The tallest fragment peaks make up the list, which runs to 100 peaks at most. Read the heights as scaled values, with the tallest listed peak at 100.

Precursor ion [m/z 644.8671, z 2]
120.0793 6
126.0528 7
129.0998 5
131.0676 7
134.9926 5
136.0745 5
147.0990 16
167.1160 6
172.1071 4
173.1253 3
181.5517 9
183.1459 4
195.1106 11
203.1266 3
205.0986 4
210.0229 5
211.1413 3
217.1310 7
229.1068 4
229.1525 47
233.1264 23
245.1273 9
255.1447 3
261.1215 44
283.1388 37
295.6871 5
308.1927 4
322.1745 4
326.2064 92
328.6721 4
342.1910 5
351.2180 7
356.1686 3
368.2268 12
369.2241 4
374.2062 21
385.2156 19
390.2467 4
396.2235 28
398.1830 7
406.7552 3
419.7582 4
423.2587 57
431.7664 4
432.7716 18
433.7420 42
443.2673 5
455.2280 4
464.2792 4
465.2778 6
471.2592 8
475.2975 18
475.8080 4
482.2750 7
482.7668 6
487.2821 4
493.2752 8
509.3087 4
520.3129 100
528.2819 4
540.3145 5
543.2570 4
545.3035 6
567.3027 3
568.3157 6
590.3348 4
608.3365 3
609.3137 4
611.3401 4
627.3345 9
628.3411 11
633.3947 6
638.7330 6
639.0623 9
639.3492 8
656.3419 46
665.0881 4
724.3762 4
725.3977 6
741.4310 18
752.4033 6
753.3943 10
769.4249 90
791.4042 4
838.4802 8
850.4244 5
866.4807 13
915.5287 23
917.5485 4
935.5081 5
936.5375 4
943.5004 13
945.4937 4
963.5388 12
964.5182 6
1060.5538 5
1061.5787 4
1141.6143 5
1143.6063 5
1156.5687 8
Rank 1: PYLPGQLPPPPL 99%
Modifications: none
Elemental formula: C64H97N13O15
Theoretical neutral mass: 1287.7227 Da
Error: -2.4 ppm
Explained intensity: 60%
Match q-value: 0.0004
Protein: Opiorphin prepropeptide (OPRPN, Q99935)
Protein positions: 28-39
Taxon: Homo sapiens
Observed mass: 1287.720 Da
Residues the ladder does not order: P1-Y2, P11-L12
Annotated peaks: 229.1525 -> y2; 326.2064 -> y3; 423.2587 -> y4; 520.3129 -> y5; 633.3947 -> y6; 915.5287 -> y9; 261.1215 -> b2; 374.2062 -> b3; 471.2592 -> b4; 528.2819 -> b5; 656.3419 -> b6; 769.4249 -> b7; 866.4807 -> b8; 963.5388 -> b9; 752.4033 -> b7-NH3; 233.1264 -> a2; 443.2673 -> a4; 628.3411 -> a6; 741.4310 -> a7; 838.4802 -> a8; 167.1160 -> PP-CO internal; 195.1106 -> PP internal; 283.1388 -> PGQ internal; 396.2235 -> LPGQ internal; 493.2752 -> PGQLP internal; 136.0745 -> immonium Y

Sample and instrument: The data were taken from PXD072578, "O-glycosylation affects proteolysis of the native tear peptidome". Species: Homo sapiens. Recorded for this sample: material: tear fluid; extract: endogenous peptides (10 kDa filtrate). No digest: the peptides were measured without adding a protease. How were the spectra acquired? On Orbitrap Eclipse, using HCD.